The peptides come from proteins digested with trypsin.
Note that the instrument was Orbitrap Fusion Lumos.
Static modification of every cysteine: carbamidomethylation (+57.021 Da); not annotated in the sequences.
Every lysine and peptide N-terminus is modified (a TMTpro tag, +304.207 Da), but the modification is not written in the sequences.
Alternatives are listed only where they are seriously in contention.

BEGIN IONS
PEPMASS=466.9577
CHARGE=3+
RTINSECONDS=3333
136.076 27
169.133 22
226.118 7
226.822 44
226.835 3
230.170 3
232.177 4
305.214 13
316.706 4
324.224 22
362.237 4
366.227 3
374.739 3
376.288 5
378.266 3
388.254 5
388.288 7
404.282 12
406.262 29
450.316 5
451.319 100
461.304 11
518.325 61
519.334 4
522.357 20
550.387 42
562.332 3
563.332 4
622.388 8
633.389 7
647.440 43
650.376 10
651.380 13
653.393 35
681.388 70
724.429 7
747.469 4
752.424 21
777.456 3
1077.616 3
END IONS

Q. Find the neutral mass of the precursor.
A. The expression (m/z − 1.00728) × 3 evaluates to 1397.851 Da.

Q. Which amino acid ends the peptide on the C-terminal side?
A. Lysine, K.

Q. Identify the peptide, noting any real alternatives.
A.
1) VGGYAPVK (confident)

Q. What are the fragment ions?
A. 451.32 (y1); 550.39 (y2); 647.44 (y3); 324.22 (y3²⁺); 404.28 (b1); 461.30 (b2); 518.33 (b3); 681.39 (b4); 752.42 (b5); 376.29 (a1); 653.39 (a4); 724.43 (a5); 136.08 (immonium Y); 305.21 (intact tag)

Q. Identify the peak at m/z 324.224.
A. The signal at m/z 324.224 is annotated y3²⁺: the last 3 residues (PVK), charge 2+.